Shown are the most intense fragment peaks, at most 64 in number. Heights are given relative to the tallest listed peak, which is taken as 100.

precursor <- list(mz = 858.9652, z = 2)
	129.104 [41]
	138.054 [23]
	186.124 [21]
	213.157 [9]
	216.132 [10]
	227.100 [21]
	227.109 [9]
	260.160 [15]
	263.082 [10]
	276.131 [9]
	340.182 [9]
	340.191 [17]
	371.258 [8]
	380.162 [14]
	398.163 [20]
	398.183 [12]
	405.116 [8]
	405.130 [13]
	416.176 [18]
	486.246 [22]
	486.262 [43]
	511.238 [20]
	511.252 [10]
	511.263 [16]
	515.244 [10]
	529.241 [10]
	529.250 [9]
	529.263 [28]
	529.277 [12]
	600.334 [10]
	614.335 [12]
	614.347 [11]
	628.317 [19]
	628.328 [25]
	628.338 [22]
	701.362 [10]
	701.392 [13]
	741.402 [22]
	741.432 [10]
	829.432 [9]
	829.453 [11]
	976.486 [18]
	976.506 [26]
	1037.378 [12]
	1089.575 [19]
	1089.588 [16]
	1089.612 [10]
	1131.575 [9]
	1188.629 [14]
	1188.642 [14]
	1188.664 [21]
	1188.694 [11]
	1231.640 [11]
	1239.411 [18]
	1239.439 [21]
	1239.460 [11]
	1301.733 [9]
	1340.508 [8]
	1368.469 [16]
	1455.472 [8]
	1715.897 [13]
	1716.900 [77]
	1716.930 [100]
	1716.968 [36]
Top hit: DDGKIVIFQSKPEIQ - 99%
Intensity explained: 33% | Cleavages seen: 9 of 14 | Species: Homo sapiens | Neutral mass: 1715.916 Da
Labelled peaks:
260.160  y2
486.262  y4
614.347  y5
701.392  y6
829.432  y7
976.506  y8
1089.588  y9
1188.664  y10
1301.733  y11
416.176  b4
529.263  b5
628.328  b6
741.402  b7
398.163  b4-H2O
511.252  b5-H2O
600.334  a6
1716.900  prec

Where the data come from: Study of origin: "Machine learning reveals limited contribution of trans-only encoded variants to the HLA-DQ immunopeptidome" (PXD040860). The sample was sourced from Homo sapiens. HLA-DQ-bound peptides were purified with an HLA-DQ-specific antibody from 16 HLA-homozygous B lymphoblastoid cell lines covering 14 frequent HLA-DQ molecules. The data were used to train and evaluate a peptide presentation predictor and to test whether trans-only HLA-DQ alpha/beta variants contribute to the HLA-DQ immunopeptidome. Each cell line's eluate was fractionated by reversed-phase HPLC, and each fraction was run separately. Conditions of this sample: run type: fraction series; strain: IHW09084; material: HLA-homozygous B lymphoblastoid cells; medium: RPMI with 15% fetal bovine serum and sodium pyruvate; extract: HLA-DQ-bound peptides (SPVL3 antibody affinity eluate); fraction: RP-HPLC fraction 20. A protease was not used on the sample before the peptides were measured. Run on TripleTOF 5600.